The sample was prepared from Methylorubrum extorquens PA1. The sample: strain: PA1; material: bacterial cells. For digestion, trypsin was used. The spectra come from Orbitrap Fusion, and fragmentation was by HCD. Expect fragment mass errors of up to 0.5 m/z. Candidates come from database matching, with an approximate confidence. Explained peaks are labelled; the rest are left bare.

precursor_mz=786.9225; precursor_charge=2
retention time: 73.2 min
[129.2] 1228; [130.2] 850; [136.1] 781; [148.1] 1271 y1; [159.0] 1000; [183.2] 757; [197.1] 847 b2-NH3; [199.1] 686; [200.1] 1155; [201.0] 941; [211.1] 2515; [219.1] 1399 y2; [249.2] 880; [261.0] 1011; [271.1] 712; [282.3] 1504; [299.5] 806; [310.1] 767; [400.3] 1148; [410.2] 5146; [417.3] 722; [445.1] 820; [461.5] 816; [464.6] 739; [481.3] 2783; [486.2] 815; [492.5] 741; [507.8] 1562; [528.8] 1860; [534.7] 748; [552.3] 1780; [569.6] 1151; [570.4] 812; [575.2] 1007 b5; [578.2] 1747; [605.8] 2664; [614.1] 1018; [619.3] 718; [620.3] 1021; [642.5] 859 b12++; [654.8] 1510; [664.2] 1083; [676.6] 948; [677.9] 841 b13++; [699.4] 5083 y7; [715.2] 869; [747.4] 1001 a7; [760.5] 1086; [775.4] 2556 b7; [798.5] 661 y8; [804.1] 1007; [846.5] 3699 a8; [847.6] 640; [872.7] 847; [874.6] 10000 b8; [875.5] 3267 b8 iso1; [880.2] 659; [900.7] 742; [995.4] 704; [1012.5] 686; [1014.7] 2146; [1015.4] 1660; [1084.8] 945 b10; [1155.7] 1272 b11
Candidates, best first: {"GRDFVTVVPLAQAAE": "very high"}
PTMs: none; Formula: C70H113N19O22; Theoretical neutral mass: 1571.8308 Da; Error: -0.2 ppm; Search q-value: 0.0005; Protein: Large ribosomal subunit protein bL27 (rpmA, A9VYM7); Location: 74-88; Species: Methylorubrum extorquens; Neutral mass: 1571.830 Da; Order not shown by the fragments: G1-V5, T6-V7, P9-L10